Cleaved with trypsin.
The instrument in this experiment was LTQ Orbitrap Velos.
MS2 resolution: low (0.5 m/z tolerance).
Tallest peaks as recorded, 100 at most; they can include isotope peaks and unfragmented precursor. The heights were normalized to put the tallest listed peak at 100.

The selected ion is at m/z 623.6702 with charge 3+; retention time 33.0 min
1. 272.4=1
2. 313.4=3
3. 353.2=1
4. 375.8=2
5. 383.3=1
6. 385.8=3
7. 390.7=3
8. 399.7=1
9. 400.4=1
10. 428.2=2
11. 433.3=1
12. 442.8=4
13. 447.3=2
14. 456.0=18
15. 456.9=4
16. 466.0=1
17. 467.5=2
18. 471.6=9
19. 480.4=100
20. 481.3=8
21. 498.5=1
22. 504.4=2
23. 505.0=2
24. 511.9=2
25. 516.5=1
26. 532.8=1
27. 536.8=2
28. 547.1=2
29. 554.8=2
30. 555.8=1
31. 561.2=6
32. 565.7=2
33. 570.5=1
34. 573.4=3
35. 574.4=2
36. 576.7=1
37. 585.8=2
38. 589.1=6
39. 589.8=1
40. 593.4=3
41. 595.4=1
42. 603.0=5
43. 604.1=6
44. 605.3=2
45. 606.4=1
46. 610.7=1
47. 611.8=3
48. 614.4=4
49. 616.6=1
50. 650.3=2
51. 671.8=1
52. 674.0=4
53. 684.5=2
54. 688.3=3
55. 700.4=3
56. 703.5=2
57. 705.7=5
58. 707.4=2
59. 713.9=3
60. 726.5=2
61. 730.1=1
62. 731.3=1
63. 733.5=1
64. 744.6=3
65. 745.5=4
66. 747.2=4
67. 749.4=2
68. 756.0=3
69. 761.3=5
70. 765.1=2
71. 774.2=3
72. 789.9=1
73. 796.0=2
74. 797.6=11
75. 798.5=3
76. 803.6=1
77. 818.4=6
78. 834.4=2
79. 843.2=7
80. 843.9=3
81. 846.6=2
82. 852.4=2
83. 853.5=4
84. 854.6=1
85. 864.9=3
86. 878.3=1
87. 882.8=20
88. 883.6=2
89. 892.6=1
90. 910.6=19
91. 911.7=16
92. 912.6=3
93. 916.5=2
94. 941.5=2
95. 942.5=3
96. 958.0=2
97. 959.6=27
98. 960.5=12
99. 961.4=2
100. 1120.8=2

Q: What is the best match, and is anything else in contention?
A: IAKELEIIPLQRDDES
Certainty: high
Other candidates: n/a

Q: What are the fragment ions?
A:
480.4	y8++
959.6	y8
882.8	b15++
910.6	b8
456.0	b8++
960.5	y8 isotope
797.6	b7
471.6	y8-H2O++
843.2	y14++
561.2	b10++
798.5	b7 isotope
593.4	y10++
313.4	b3
1120.8	b10
749.4	y6
504.4	b9++